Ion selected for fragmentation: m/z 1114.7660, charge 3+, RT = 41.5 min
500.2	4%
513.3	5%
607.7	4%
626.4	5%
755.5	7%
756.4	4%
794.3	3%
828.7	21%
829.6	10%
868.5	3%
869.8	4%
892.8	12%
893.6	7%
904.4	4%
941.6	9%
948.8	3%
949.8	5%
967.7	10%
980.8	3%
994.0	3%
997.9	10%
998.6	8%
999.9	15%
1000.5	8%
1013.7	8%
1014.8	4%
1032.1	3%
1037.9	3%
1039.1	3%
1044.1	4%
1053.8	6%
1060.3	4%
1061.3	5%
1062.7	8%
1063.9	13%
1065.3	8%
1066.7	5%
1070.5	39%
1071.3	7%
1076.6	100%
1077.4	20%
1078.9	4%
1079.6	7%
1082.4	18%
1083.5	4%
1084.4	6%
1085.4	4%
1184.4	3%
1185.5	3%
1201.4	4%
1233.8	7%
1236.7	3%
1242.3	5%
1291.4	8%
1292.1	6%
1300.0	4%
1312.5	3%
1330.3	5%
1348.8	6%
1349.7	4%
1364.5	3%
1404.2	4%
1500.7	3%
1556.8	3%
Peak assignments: 513.3: y4, 626.4: y5 +L, 755.5: y6 +E, 868.5: y7 +L, 941.6: y15++, 1062.7: y17++ +EI, 1233.8: y19++ +Y(ph)V, 1291.4: y20++ +D, 1348.8: y21++ +D, 1556.8: y25++, 1065.3: b17++, 892.8: y15-H3PO4++, 1013.7: y17-H3PO4++, 1242.3: y20-H3PO4++, 500.2: b5-H2O, 1201.4: b10-H2O, 828.7: y14-H3PO4++ or y20-H3PO4+++, 997.9: y16++ or y8, 1082.4: precursor-H3PO4+++, 756.4: y6 13C
Assignment: ETDGDEDDY(ph)VEIKS(ph)EEDESELELSHNR - 90%; or ETDGDEDDY(ph)VEIKSEEDES(ph)ELELSHNR - 10%
Modified residues: phosphorylation on Y9 and phosphorylation on S14
Monoisotopic mass: 3341.2658 Da
Error: +3.1 ppm
Cleavages seen: 11 of 26
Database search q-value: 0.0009

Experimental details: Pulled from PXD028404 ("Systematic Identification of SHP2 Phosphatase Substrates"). Sample origin: Homo sapiens. The sample: strain: HEK293 SHP2 knockout; material: cells; genotype: SHP2 C459S/D425A substrate-trapping mutant; treatment: EGF; extract: global, PT66 phosphotyrosine antibody and PolyMAC enrichment. For digestion, trypsin was used. Precursors were fragmented using CID; instrument: LTQ Orbitrap Velos. Fragment m/z values are accurate only to about 0.5.